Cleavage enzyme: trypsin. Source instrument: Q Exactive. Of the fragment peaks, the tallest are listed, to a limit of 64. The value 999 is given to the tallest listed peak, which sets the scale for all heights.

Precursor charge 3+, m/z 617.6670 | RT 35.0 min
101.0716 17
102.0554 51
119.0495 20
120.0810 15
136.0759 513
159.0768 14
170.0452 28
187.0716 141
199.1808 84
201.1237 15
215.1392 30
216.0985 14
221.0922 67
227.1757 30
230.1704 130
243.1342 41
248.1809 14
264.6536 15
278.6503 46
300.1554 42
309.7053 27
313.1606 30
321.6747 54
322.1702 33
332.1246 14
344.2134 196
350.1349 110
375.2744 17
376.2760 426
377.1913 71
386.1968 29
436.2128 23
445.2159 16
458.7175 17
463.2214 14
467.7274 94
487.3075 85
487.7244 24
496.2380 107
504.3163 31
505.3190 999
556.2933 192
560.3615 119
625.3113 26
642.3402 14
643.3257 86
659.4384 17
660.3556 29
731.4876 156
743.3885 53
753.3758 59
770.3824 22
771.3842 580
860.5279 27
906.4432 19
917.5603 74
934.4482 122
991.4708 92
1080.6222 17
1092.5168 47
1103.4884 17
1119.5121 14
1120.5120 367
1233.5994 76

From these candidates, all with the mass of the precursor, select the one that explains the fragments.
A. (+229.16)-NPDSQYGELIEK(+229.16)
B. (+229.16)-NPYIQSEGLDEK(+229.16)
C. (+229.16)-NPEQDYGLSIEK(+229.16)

Best fit: A

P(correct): 0.99
Peak labels: 376.2760 = y1, 505.3190 = y2, 309.7053 = y3²⁺, 731.4876 = y4, 860.5279 = y5, 917.5603 = y6, 1080.6222 = y7, 344.2134 = b1, 556.2933 = b3, 643.3257 = b4, 771.3842 = b5, 934.4482 = b6, 991.4708 = b7, 1120.5120 = b8, 1233.5994 = b9, 487.3075 = y2-H2O, 625.3113 = b4-H2O, 753.3758 = b5-H2O, 1103.4884 = b8-NH3, 743.3885 = a5, 1092.5168 = a8, 159.0768 = int(GE-CO), 187.0716 = int(GE), 199.1808 = int(LI-CO), 215.1392 = int(EL-CO), 216.0985 = int(SQ), 221.0922 = int(YG), 227.1757 = int(LI), 243.1342 = int(EL), 300.1554 = int(GEL), 332.1246 = int(YGE-H2O), 350.1349 = int(YGE), 463.2214 = int(YGEL), 101.0716 = Q immonium, 102.0554 = E immonium, 136.0759 = Y immonium, 230.1704 = whole tag